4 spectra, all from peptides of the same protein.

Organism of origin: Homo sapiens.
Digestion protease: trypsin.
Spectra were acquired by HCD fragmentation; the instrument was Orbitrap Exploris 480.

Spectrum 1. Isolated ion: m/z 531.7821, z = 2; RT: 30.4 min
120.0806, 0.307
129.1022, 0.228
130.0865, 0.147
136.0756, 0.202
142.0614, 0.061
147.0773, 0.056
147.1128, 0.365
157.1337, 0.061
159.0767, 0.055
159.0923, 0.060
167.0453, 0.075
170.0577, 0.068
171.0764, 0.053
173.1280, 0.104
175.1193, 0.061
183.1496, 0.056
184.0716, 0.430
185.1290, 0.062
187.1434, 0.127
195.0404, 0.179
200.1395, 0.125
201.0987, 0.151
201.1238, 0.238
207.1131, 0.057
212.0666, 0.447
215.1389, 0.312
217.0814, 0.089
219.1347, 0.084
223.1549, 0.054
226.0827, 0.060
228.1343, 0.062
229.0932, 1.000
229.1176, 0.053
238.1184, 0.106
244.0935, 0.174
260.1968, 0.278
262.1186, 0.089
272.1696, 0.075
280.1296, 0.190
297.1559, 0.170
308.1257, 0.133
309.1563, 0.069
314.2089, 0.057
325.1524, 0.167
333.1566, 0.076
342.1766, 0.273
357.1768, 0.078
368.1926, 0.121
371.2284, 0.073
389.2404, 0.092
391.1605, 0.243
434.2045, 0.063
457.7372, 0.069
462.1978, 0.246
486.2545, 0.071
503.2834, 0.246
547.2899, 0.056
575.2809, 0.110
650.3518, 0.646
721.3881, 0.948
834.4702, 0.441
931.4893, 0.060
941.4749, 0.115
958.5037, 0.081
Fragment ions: 147.1128 is y1 +K, 260.1968 is y2 +I, 389.2404 is y3 +E, 503.2834 is y4 +N, 650.3518 is y5 +F, 721.3881 is y6 +A, 834.4702 is y7 +L, 229.0932 is b2 +NN, 342.1766 is b3 +L, 129.1022 is y1-18, 130.0865 is y1-17, 371.2284 is y3-18, 486.2545 is y4-17, 931.4893 is y8-17, 212.0666 is b2-17, 325.1524 is b3-17, 201.0987 is a2, 157.1337 is internal LA-28, 185.1290 is internal LA, 200.1395 is internal NL-28, 226.0827 is internal NE-18, 228.1343 is internal NL, 244.0935 is internal NE, 262.1186 is internal FN, 333.1566 is internal AFN, 357.1768 is internal NEI, 391.1605 is internal FNE, 462.1978 is internal AFNE, 120.0806 is F immonium
Match: NNLAFNEIK, probability 99%

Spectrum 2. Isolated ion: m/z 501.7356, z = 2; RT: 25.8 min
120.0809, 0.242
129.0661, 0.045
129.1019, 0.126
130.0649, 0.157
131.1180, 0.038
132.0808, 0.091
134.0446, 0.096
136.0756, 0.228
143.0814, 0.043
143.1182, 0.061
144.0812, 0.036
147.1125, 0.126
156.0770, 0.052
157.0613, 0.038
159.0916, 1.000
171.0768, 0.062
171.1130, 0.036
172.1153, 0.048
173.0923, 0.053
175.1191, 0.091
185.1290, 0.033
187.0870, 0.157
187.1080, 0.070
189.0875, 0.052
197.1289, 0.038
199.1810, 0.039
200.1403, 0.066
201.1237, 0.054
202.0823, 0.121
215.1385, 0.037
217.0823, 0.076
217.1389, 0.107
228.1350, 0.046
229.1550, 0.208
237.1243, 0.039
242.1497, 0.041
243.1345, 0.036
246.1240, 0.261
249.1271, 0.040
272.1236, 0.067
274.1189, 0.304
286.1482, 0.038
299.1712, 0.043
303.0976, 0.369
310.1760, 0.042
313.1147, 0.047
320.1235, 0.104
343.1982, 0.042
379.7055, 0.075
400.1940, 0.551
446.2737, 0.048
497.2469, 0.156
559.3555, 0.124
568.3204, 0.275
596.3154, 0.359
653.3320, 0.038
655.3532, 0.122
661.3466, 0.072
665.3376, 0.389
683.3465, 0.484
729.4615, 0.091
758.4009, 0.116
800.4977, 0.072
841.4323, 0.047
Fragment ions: 134.0446 is y1 +D, 320.1235 is y2 +W, 400.1940 is b3 +RQD, 497.2469 is b4 +P, 249.1271 is b4^2, 596.3154 is b5 +V, 683.3465 is b6 +S, 665.3376 is b6-18, 568.3204 is a5, 655.3532 is a6, 159.0916 is W immonium
Match: RQDPVSWD, probability 95%

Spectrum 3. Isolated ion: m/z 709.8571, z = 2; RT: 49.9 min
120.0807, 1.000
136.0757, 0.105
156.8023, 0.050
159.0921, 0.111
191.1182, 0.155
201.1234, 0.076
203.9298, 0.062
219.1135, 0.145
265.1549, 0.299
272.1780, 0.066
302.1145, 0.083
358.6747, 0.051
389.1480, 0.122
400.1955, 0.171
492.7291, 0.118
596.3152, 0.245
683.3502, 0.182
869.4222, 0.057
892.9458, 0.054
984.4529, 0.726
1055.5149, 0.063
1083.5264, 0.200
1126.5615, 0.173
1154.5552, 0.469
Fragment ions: 265.1549 is y2 +FV, 400.1955 is b3 +RQD, 596.3152 is b5 +PV, 683.3502 is b6 +S, 869.4222 is b7 +W, 984.4529 is b8 +D, 492.7291 is b8^2, 1083.5264 is b9 +V, 1154.5552 is b10 +A, 1126.5615 is a10, 191.1182 is internal AF-28, 219.1135 is internal AF, 302.1145 is internal WD, 389.1480 is internal SWD, 120.0807 is F immonium, 159.0921 is W immonium
Match: RQDPVSWDVAFV, probability 99%

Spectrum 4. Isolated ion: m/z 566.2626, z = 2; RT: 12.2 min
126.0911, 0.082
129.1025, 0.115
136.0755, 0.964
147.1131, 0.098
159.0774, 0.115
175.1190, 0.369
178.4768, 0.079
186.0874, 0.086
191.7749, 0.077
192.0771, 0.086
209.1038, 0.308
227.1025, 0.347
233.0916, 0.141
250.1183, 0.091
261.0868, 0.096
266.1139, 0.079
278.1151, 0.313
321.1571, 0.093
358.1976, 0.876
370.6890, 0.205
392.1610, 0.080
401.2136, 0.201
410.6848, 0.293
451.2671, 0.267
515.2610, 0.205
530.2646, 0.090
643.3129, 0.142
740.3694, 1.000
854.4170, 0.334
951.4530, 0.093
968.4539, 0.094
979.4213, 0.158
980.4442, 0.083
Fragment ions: 175.1190 is y1 +R, 401.2136 is y3 +PE, 515.2610 is y4 +N, 643.3129 is y5 +Q, 740.3694 is y6 +P, 370.6890 is y6^2, 854.4170 is y7 +N, 968.4539 is y8 +N, 278.1151 is b2 +YN, 392.1610 is b3 +N, 261.0868 is b2-17, 250.1183 is a2, 227.1025 is internal PE, 136.0755 is Y immonium
Match: YNNPQNPER, probability 99%

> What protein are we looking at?
Maltase-glucoamylase (MGAM, O43451).